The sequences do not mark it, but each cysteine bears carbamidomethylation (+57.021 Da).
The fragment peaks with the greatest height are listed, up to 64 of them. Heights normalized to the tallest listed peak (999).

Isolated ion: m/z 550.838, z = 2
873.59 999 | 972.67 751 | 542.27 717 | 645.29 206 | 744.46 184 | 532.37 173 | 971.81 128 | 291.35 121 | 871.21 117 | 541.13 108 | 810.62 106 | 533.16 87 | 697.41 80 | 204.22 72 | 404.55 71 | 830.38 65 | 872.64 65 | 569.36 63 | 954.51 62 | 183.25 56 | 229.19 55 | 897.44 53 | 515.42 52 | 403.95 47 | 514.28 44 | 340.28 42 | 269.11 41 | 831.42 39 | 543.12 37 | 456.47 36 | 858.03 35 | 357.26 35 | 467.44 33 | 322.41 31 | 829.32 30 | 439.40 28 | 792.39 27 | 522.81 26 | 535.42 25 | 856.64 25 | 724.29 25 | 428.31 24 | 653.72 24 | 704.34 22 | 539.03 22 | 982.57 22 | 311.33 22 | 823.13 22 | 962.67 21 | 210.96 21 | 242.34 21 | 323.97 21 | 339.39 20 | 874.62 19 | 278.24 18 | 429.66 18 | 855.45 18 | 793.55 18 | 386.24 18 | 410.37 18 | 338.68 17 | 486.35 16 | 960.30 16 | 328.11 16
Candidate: KVEVIQISGK
Posterior probability: 0.99
PTMs: none | Formula: C49H89N13O15 | Explained intensity: 69% | Bond coverage: 8 of 9 | Protein match: Uncharacterized protein (CLNEO_29000, A0A136WB57) | Position in protein: 136-145 | Organism: Anaerotignum neopropionicum | Neutral mass: 1099.661 Da | Residues the ladder does not order: G9-K10
Fragment assignments:
873.59  y8+
972.67  y9+
542.27  prec-H2O++
645.29  y6+
744.46  y7+
532.37  y5+
291.35  y3+
810.62  b7+
697.41  b6+
204.22  y2+
569.36  b5+
897.44  b8+
514.28  y5-H2O+
340.28  b3-NH3+
456.47  b4+
357.26  b3+
439.40  b4-NH3+
792.39  b7-H2O+
874.62  y8+ 13C

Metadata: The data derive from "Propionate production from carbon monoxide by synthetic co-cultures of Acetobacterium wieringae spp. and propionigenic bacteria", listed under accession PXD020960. Organisms in this study: Acetobacterium wieringae and Anaerotignum neopropionicum DSM 3847. The sample: strain: Acetobacterium wieringae strain JM + Anaerotignum neopropionicum DSM 3847; material: cell pellet; treatment: carbon monoxide with 20 mM acetate; medium: basal medium with 1 mM formate, 0.1 g/L yeast extract, 20 mM acetate, CO/N2/CO2 (50:30:20) headspace; time: day 15; extract: SDS lysate, in-gel trypsin digest; fraction: gel slice 3. Proteolysis was carried out with trypsin. MS instrument: LTQ Orbitrap | fragmentation: CID. The fragment scans are low resolution (about ±0.5 m/z).